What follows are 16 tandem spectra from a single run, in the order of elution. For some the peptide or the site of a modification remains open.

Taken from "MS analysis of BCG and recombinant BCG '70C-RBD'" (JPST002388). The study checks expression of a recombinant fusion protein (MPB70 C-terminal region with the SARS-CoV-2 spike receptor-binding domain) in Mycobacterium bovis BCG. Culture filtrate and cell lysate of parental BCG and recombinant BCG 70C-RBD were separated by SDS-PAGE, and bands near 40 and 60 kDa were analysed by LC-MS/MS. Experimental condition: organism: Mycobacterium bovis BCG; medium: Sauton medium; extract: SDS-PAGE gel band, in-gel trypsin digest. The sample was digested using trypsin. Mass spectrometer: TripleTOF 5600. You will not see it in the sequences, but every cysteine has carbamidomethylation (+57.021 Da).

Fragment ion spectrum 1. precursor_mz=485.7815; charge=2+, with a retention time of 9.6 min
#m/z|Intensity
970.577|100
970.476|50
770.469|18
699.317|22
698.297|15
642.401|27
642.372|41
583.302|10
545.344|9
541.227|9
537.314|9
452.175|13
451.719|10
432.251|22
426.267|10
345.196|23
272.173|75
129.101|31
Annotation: 432.251: y4, 545.344: y5, 642.372: y6, 770.469: y7, 129.101: y1-H2O
Candidate peptides:
* AEKPISPTK (95%)

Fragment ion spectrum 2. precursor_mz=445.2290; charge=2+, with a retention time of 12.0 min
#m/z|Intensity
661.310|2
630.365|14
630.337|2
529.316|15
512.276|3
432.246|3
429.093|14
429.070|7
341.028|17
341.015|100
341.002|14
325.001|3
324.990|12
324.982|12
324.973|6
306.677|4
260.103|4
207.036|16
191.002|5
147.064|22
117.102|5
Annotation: none made
Candidate peptides: none found

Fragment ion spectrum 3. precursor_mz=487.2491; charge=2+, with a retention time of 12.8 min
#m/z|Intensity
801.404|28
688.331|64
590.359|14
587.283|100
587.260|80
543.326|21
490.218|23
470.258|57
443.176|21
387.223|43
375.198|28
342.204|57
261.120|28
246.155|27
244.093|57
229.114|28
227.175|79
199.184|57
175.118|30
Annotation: 175.118: y1, 587.283: b6, 229.114: y4-NH3 2+
Candidate peptides:
* (+42.01)-TAATISPDR (45%)

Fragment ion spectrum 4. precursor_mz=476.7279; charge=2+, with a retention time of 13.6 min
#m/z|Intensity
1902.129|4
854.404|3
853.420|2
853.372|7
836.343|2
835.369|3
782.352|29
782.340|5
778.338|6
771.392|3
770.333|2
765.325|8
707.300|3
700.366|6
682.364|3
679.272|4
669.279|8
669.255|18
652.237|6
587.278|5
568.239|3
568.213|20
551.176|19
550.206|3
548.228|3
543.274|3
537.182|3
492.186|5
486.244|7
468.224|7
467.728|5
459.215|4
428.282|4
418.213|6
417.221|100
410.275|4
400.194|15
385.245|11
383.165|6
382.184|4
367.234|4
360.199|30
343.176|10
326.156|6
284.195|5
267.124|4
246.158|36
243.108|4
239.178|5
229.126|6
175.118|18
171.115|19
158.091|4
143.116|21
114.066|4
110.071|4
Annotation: none made
Candidate peptides: unknown

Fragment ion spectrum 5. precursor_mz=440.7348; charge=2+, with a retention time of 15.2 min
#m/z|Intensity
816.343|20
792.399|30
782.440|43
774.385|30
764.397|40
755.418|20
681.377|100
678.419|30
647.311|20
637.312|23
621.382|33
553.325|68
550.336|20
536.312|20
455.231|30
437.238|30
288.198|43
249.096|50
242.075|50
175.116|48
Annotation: none made
Candidate peptides: not identified

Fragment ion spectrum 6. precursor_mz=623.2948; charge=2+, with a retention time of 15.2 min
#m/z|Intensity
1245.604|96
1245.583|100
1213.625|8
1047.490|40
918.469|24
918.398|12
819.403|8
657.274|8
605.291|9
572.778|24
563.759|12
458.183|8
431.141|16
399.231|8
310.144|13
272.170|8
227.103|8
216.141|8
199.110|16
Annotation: 819.403: y7, 918.469: y8, 1047.490: y9, 572.778: y10 2+, 199.110: b2, 657.274: b6, 563.759: y10-H2O 2+, 310.144: b3-H2O, 1245.604: precursor, 431.141: int DDEA
Candidate peptides:
* TPEVDDEALEK (98%)

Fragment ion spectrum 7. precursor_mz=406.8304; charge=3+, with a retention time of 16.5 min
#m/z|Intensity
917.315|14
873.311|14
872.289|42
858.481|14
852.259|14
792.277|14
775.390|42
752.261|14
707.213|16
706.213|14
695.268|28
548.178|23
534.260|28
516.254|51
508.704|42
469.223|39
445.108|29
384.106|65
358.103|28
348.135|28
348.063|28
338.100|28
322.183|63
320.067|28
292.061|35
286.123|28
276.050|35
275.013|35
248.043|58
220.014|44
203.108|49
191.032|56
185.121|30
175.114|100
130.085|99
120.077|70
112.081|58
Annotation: none made
Candidate peptides: no confident match

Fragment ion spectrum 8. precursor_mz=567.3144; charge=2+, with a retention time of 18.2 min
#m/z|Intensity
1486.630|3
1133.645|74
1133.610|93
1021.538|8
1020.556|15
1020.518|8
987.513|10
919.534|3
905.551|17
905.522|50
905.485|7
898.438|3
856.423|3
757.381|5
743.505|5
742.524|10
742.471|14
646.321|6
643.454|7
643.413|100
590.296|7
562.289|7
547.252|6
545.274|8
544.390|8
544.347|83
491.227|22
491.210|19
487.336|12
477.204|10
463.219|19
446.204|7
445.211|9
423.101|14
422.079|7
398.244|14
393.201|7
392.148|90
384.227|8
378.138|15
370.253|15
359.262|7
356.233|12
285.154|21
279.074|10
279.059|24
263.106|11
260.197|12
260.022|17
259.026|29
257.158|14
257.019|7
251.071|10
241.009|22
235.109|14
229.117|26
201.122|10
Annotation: none made
Candidate peptides: not identified

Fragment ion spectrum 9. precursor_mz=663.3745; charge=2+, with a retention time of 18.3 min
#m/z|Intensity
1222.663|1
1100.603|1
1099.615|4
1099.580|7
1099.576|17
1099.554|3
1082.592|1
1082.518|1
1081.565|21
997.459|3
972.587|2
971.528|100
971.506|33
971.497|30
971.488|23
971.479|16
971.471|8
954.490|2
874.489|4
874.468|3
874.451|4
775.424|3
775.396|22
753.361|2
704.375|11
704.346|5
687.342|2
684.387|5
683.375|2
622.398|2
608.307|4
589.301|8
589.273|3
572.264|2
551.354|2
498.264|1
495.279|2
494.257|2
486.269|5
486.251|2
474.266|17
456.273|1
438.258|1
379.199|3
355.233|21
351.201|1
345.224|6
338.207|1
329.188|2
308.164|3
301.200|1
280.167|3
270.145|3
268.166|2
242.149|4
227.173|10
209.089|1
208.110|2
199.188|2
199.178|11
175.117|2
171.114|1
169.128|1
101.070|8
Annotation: none made
Candidate peptides: unidentified

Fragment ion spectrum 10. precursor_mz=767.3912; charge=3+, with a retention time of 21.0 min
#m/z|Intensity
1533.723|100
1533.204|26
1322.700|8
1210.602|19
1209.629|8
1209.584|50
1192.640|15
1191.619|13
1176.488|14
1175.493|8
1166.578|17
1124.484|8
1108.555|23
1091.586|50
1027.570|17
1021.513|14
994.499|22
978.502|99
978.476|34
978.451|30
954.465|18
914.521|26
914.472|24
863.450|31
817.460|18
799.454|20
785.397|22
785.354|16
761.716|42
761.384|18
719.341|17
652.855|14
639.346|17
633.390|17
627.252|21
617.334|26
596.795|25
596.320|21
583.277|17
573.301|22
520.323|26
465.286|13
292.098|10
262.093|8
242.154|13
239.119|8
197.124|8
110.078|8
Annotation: none made
Candidate peptides: unknown

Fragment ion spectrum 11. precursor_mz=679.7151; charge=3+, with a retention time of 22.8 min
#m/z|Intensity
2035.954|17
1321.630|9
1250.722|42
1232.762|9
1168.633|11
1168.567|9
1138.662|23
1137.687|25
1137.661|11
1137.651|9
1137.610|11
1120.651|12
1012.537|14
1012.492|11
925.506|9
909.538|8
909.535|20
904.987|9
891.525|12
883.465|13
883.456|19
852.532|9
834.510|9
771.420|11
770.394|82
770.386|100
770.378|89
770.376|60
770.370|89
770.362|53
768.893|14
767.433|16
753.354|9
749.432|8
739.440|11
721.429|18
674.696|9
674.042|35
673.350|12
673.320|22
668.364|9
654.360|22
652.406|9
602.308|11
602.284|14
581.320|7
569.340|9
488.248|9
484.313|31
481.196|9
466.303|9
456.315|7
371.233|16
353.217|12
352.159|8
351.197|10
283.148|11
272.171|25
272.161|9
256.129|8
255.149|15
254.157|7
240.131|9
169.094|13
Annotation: none made
Candidate peptides: none found

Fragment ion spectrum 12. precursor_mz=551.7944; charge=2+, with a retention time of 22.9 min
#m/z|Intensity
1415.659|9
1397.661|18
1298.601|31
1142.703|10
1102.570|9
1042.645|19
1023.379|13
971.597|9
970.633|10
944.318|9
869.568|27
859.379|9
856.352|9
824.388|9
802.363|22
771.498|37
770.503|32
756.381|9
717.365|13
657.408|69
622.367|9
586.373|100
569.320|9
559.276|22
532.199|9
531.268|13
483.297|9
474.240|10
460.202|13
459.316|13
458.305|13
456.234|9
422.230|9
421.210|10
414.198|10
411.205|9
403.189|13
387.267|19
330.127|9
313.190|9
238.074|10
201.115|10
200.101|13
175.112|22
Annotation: none made
Candidate peptides: not identified
Part of the spectrum fits: KTDDVAGDGTTTATVLAQALVR [z=4] - 387.267: y3, 458.305: y4, 460.202: b4, 559.276: b5, 586.373: y5, 657.408: y6, 802.363: b8, 859.379: b9, 869.568: y8, 1142.703: y11

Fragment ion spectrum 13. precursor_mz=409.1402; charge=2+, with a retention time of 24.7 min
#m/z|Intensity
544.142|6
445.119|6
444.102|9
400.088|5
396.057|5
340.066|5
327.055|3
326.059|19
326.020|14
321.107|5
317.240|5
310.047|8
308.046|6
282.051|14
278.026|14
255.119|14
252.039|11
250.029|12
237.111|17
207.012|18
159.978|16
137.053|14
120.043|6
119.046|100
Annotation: none made
Candidate peptides: no reliable match

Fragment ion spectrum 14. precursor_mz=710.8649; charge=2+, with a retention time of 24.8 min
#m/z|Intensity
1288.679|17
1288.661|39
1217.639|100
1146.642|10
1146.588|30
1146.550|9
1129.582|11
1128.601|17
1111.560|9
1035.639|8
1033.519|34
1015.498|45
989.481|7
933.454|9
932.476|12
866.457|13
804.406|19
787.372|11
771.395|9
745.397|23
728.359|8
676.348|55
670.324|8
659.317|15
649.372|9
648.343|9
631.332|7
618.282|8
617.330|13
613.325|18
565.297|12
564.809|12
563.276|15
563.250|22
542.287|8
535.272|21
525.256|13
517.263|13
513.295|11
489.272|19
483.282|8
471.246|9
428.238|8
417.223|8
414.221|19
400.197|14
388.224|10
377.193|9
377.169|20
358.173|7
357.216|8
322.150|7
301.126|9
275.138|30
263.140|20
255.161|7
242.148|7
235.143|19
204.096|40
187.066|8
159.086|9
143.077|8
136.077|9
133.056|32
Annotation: none made
Candidate peptides: no reliable match

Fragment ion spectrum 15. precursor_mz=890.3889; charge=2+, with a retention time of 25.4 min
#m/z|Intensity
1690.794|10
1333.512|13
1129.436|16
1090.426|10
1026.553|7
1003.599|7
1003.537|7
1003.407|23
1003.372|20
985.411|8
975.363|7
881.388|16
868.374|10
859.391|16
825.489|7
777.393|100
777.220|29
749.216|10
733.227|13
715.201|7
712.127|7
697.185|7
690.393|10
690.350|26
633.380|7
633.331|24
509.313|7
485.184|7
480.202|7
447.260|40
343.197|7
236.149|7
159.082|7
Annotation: none made
Candidate peptides: no reliable match

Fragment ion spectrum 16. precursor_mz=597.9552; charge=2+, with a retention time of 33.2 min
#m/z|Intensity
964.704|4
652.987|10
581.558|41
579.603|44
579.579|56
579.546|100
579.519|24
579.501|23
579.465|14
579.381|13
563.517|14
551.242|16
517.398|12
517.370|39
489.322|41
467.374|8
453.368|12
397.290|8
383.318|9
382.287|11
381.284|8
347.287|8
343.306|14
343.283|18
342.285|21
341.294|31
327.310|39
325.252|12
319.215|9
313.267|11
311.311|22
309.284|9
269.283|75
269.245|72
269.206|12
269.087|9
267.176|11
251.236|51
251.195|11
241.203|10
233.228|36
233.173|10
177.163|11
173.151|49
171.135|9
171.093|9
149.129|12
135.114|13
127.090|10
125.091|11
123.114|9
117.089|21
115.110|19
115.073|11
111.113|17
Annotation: none made
Candidate peptides: unknown